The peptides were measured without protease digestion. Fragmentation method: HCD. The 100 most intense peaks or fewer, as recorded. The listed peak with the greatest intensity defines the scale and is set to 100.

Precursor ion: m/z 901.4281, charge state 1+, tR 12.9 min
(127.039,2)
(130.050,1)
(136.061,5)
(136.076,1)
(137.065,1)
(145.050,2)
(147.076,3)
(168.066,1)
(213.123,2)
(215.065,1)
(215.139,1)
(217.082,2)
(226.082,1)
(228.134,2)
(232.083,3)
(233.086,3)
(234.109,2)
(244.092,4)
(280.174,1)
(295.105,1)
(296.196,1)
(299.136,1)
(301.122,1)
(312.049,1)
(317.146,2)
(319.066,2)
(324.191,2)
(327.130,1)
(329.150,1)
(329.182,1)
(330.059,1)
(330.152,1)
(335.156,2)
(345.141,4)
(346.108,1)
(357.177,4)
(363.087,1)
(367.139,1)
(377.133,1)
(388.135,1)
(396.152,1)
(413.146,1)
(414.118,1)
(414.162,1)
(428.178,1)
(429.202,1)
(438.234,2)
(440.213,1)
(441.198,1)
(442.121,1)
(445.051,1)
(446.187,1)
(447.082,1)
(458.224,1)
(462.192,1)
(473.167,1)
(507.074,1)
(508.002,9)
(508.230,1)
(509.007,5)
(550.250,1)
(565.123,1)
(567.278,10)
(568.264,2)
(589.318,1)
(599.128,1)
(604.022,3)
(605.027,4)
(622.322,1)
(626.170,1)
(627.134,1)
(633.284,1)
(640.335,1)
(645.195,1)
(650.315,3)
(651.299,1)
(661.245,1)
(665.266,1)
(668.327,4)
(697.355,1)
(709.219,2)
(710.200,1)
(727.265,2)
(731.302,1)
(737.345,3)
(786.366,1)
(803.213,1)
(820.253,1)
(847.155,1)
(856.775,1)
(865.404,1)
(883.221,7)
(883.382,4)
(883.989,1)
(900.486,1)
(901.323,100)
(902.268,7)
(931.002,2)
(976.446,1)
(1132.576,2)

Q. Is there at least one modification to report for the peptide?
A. Affirmative: cyclisation to pyroglutamate on the N-terminus.

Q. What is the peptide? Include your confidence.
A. [Gln->pyro-Glu]-QVINETSQ - high, 99%

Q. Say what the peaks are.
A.
y1: 147.08
y2: 234.11
y3: 335.16
b3: 324.19
b4: 438.23
b5: 567.28
b6: 668.33
y3-H2O: 317.15
y4-H2O: 446.19
b5-NH3: 550.25
b6-H2O: 650.32
b6-NH3: 651.30
b7-H2O: 737.35
a3: 296.20
a6: 640.34
int NET-H2O: 327.13
int NET: 345.14
int INE: 357.18
int INET: 458.22